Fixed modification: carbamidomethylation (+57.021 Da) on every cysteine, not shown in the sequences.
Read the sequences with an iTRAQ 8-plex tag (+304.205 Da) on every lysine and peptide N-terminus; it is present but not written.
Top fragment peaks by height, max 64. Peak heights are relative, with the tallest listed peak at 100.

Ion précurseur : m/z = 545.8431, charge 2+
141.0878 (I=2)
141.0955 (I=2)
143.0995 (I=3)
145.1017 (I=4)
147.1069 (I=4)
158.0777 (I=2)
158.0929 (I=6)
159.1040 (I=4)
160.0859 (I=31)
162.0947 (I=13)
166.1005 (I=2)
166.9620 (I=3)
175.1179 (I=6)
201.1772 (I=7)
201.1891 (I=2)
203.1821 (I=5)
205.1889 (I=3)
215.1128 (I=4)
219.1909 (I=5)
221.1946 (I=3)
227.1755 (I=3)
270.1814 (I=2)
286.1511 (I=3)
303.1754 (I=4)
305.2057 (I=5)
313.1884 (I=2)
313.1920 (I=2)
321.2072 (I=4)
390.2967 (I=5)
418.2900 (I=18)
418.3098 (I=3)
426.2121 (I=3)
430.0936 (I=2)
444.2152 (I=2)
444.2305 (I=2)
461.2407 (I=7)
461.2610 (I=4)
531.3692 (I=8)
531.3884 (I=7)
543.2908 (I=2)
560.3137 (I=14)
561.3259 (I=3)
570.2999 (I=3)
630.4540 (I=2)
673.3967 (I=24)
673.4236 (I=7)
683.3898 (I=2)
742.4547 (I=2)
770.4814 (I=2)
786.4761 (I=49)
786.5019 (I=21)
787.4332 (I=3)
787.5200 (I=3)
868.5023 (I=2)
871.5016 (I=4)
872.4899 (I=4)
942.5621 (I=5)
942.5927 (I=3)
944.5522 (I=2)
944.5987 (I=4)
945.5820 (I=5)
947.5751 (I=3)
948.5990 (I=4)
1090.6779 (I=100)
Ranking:
#1 LIVGTAGR (confidence 98%)
Mods: only the fixed ones
Calculated monoisotopic mass: 1089.6813 Da
Error: -8.8 ppm
Explained intensity: 44%
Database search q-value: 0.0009
Protein match: Mitotic checkpoint protein BUB3 (Bub3, Q9WVA3)
Organism: Mus musculus
Fragment assignments: p 1090.6779 | y7 673.3967 | b1 418.2900 | y6 560.3137 | y5 461.2407 | b2 531.3884 | y1 175.1179 | y1-17 158.0929 | a1 390.2967 | y2-17 215.1128 | y3 303.1754 | y3-17 286.1511 | b3 630.4540 | y5-17 444.2152 | int IVG 270.1814 | y6-17 543.2908

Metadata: Source species: Mus musculus. Experimental condition: material: cultured fibroblast cells; time: 24 h treatment; medium: DMEM with 10% fetal bovine serum; mixed in run: normal NIH-3T3 and Ras-transformed NIH-3T3 cells treated with vehicle (DMSO), geldanamycin, PU-H71 or pochoxime A. Digestion of the proteins employed trypsin. The measurements were made on TripleTOF 5600.